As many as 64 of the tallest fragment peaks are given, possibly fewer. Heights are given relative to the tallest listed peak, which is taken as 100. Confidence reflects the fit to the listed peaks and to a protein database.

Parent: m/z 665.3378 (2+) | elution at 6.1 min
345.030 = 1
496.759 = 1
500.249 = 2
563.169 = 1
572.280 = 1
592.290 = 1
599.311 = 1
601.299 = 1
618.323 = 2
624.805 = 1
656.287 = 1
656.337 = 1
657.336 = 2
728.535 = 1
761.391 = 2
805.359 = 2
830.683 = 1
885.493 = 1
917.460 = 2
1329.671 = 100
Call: MARLTWASHEK
Probability correct: 80%
Other possibilities: something else, probability 20%
Measured neutral mass: 1328.661 Da
Marked peaks: {"500.249": "y4", "592.290": "b10²⁺", "656.337": "parent-H2O²⁺", "917.460": "b8", "1329.671": "parent"}

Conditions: The biological material was derived from Homo sapiens. Cleavage enzyme: trypsin. Precursors were fragmented using CID; instrument: timsTOF Pro.